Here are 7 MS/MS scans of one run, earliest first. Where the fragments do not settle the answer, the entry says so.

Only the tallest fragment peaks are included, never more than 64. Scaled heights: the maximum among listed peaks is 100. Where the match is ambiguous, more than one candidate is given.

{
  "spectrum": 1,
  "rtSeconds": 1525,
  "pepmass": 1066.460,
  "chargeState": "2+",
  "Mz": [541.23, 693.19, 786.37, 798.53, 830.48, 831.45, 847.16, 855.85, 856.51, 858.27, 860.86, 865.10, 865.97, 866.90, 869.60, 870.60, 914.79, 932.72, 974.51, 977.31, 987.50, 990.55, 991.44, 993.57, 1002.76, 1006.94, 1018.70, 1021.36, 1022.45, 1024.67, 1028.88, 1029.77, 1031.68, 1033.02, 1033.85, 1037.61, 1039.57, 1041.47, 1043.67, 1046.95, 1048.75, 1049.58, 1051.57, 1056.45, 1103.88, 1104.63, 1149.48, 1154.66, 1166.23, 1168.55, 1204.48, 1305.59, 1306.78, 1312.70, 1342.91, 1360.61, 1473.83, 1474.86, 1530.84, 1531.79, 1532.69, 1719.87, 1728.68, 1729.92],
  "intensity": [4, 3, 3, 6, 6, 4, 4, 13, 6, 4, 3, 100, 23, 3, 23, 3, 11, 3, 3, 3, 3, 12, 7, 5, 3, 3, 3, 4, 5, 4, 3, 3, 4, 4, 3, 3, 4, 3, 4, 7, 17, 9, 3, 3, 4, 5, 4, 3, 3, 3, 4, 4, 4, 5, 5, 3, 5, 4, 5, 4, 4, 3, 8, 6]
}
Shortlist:
1. GC[+57.0215]SVPTGPATTIC[+57.0215]SSDKSC[+47.9847]R, highly likely
Species: Homo sapiens; Measured neutral mass: 2130.905 Da
Marked peaks: y16++ 865.10, y8 990.55, y17++ 914.79, y8 M+1 991.44, y7 830.48, y14 1530.84, y13 1473.83, y13 M+1 1474.86, y14 M+1 1531.79, y7 M+1 831.45, b17 1719.87

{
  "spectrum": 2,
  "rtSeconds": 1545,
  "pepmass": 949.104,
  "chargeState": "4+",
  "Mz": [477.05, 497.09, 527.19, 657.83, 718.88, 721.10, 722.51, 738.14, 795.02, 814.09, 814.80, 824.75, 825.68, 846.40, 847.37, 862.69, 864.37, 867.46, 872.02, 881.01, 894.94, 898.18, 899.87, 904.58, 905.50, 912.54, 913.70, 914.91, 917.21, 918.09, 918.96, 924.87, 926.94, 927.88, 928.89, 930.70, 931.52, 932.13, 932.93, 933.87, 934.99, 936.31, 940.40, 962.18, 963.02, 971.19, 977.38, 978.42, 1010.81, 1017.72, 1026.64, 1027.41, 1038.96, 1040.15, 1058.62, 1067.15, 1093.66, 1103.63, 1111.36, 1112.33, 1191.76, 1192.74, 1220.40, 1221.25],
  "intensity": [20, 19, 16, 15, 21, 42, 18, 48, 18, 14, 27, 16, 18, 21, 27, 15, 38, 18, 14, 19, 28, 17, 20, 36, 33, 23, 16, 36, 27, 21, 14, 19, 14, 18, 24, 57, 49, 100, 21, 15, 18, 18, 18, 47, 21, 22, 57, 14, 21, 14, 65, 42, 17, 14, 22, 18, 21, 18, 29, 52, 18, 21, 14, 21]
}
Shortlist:
1. VNSC[+57.0215]C[+57.0215]GSVC[+57.0215]SDQGC[+57.0215]GLENC[+57.0215]C[+57.0215]RPSYC[+57.0215]QTTC[+57.0215]C[+57.0215]R at M+1, less likely
2. VNSC[+57.0215]C[+57.0215]GSVC[+57.0215]SDQGC[+57.0215]GLEN[+0.9840]C[+57.0215]C[+57.0215]RPSYC[+57.0215]QTTC[+57.0215]C[+57.0215]R, less likely
Measured neutral mass: 3792.387 Da (M+1 peak)
Marked peaks, assuming the first: y15++ 1026.64, y23+++ 977.38, y14++ 962.18, b8 864.37, b10 or y17++ 1111.36, b15++ 814.80, b8-H2O 846.40, y18++ 1191.76

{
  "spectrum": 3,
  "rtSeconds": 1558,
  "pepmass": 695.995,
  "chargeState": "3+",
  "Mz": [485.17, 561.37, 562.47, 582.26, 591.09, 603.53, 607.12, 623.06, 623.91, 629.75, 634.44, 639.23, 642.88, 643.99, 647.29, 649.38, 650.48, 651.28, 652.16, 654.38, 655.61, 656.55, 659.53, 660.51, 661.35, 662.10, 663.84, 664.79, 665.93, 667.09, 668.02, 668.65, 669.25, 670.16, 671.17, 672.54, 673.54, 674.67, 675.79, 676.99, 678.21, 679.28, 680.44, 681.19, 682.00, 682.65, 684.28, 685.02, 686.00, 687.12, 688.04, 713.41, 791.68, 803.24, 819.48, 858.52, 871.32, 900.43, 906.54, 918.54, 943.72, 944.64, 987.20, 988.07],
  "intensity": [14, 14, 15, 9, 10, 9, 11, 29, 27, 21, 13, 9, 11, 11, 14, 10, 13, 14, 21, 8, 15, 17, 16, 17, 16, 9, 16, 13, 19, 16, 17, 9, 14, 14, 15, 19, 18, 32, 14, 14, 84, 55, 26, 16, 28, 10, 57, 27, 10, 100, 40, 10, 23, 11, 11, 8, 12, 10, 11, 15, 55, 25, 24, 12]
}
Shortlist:
1. ISSGC[+57.0215]GVTRN[+0.9840]FSSC[+57.0215]SAVAPK, more likely than not
2. ISSGC[+57.0215]GVTR[+0.9840]NFSSC[+57.0215]SAVAPK, less likely
The doubt is over which residue is modified.
Species: Homo sapiens; Measured neutral mass: 2084.963 Da
Marked peaks, assuming the first: b13++ 678.21, y18++ 943.72, y19++ 987.20, y15++ 791.68, b9 918.54, y5 485.17, b12++ 634.44, y9 906.54, y8 819.48, y13++ 713.41

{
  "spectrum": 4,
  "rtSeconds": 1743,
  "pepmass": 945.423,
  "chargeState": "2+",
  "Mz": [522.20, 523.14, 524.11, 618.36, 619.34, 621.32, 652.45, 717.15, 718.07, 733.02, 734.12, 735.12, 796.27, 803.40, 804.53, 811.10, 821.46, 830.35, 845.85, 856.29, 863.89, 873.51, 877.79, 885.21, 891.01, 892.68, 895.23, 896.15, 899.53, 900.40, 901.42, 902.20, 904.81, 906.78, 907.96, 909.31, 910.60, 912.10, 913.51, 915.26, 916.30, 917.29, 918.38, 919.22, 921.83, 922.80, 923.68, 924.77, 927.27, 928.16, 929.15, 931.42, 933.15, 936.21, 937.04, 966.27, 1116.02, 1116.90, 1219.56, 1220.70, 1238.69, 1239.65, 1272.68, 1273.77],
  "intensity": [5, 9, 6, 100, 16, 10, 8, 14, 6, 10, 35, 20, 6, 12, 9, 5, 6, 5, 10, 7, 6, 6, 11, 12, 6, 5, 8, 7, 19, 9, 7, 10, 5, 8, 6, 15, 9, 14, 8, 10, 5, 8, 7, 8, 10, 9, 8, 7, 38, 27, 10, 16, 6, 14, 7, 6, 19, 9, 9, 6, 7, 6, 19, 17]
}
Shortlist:
1. TVYC[+57.0215]KPIC[+47.9847]C[+57.0215]VPVC[+57.0215]SR, more likely than not
Measured neutral mass: 1888.831 Da
Marked peaks: y5 618.36, b10 1272.68, b10 M+1 1273.77, y5 M+1 619.34, b5 652.45, y10 1238.69, y10 M+1 1239.65

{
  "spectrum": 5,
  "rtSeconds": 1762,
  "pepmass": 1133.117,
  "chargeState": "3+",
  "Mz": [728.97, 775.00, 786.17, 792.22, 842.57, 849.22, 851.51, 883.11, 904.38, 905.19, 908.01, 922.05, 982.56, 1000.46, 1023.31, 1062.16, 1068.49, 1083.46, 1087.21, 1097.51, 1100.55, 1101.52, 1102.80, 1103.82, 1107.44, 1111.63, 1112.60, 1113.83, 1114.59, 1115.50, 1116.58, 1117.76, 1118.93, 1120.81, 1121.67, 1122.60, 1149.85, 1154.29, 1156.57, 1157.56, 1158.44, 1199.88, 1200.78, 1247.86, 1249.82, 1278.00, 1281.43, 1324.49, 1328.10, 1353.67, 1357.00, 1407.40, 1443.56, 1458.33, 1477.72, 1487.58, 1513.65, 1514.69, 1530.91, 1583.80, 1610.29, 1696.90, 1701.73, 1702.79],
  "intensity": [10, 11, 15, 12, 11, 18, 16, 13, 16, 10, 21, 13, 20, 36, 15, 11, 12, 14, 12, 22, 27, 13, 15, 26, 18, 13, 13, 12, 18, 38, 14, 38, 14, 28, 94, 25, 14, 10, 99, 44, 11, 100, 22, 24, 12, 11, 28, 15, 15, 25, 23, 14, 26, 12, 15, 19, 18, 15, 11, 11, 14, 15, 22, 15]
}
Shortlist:
1. VSC[+57.0215]HTTC[+47.9847]YRPAC[+57.0215]VISTC[+57.0215]PRPVC[+57.0215]C[+57.0215]ASSC[+57.0215]C[+57.0215], highly likely
Species: Homo sapiens; Measured neutral mass: 3396.329 Da
Marked peaks: y20++ 1199.88, b9 1156.57, y19++ 1121.67, b9 M+1 1157.56, b8 1000.46, y21++ 1281.43, y9 1100.55, y11 1353.67, b21++ 1247.86, y14 1701.73, y15++ 908.01, y12 1513.65, b14++ 849.22, y14++ 851.51, y7 904.38, b17++ 1023.31, y12 M+1 1514.69, y14 M+1 1702.79, b25-H2O++ 1477.72, b14 1696.90, b27++ 1610.29, b19++ 1149.85, y23++ 1407.40, y9 M+1 1101.52, b13 1583.80, y7 M+1 905.19

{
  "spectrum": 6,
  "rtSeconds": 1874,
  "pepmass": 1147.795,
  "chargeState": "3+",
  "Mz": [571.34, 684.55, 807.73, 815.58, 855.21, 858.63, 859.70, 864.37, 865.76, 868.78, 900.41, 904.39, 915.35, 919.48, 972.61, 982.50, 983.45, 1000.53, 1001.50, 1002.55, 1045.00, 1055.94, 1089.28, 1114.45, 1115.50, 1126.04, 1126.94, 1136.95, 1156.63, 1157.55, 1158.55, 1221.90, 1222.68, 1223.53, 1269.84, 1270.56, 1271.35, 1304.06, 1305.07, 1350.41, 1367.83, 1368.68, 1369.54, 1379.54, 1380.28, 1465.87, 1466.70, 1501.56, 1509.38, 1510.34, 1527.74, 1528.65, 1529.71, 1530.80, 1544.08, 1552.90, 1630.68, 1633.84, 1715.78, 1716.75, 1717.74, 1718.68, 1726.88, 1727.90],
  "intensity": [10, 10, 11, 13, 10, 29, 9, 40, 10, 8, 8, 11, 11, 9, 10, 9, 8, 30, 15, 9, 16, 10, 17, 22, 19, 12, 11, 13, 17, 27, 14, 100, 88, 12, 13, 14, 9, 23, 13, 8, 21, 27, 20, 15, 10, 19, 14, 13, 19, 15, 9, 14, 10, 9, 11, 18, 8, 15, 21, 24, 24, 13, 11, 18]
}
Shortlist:
1. VSC[+57.0215]HTTC[+47.9847]YRPTC[+57.0215]VISTC[+57.0215]PRPLC[+57.0215]C[+57.0215]ASSC[+57.0215]C[+57.0215], less likely
Measured neutral mass: 3440.363 Da
Marked peaks: y20++ 1221.90, b14++ 864.37, b8 1000.53, y14++ 858.63, y14 M+1 1716.75, y9 1114.45, y14 1715.78, y11 1367.83, y9 M+1 1115.50, b9 1156.63, b8 M+1 1001.50, y10 1270.56, b21++ 1269.84, b13++ 807.73, y15++ 915.35, b14 1726.88, y7 904.39, b14-H2O++ 855.21, y11++ 684.55, b8-H2O 982.50, y12 1527.74, b22+++ 900.41

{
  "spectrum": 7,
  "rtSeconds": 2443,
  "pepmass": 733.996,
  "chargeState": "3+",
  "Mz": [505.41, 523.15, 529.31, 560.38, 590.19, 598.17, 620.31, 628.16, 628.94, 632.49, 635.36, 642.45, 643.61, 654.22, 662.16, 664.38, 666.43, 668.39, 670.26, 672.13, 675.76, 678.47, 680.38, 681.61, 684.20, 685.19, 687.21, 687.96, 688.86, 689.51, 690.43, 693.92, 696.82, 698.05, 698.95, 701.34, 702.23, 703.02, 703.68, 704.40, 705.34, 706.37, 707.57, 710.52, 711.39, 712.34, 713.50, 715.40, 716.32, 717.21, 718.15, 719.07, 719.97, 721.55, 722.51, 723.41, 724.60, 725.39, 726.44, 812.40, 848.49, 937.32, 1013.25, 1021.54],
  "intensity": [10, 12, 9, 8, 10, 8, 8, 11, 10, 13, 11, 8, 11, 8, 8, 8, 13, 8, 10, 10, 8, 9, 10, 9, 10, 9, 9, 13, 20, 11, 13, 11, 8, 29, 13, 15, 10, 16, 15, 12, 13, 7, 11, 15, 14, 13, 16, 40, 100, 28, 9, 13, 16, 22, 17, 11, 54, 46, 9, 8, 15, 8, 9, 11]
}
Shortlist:
1. GAFGYGNGGGVGGGAC[+57.0215]GDLASEIR[+0.9840], less likely
Measured neutral mass: 2198.966 Da
Marked peaks: b8 724.60, y15++ 710.52, b20++ 848.49, y13++ 632.49, y9 1021.54, y6 689.51, y4 505.41, b16++ 670.26, b11 937.32

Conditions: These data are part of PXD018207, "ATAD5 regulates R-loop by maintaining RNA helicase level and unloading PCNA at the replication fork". Species of origin: Homo sapiens. HEK293T nuclear extracts, Strep-Tactin pull-down of Strep-tagII-ATAD5, desthiobiotin elution, SDS-PAGE, in-gel trypsin digestion; EASY-nLC 1200 with PepMap C18 column, Orbitrap Fusion Lumos MS/MS. Protein digestion was performed with trypsin. The fragmentation method was CID, and the measurements were made on Orbitrap Fusion Lumos. Fragment tolerance: 0.5 m/z.